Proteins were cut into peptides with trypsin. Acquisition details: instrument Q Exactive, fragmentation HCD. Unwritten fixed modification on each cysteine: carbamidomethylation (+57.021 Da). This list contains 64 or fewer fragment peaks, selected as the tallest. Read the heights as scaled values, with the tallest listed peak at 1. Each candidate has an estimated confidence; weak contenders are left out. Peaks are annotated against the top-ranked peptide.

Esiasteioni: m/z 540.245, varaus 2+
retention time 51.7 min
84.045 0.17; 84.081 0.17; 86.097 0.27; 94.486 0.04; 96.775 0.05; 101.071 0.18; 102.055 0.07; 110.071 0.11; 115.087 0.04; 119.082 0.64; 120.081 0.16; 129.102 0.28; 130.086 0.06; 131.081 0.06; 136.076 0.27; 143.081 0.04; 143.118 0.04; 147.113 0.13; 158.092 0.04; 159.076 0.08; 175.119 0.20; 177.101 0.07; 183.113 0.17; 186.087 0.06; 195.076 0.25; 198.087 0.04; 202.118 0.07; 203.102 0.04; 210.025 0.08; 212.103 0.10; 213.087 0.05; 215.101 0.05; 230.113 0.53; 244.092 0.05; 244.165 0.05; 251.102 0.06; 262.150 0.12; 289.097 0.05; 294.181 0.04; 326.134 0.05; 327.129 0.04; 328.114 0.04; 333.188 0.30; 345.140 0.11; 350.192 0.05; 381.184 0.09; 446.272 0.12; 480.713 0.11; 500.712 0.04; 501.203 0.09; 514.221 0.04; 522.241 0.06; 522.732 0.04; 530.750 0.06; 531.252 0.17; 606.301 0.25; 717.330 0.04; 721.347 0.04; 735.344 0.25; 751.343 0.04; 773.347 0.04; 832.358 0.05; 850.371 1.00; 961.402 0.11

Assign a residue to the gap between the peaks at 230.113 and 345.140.
Difference 115.027, in line with aspartate (D) (residue mass 115.027).

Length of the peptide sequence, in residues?
Length: 9 residues.

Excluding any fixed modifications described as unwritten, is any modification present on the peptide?
Negative.

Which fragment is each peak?
84.045: immonium E-H2O, 86.097: immonium L/I, 101.071: immonium Q, 102.055: immonium E, 131.081: AS-CO internal, 158.092: y1-NH3, 159.076: AS internal, 175.119: y1, 202.118: a2, 212.103: b2-H2O, 213.087: b2-NH3, 230.113: b2, 244.092: QD internal, 262.150: y2, 327.129: b3-H2O, 328.114: b3-NH3, 333.188: y3, 345.140: b3, 446.272: y4, 480.713: y8-H2O(2+), 606.301: y5, 717.330: y6-H2O, 735.344: y6, 832.358: y7-H2O, 850.371: y7, 961.402: y8-NH3

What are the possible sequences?
- TQDECIASR, confident, 99%

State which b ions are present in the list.
b2 and b3.

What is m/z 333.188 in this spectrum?
m/z 333.188, ion y3, the last 3 residues (ASR), charge 1+.

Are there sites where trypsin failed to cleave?
None were missed.

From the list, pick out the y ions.
y1, y2, y3, y4, y5, y6 and y7.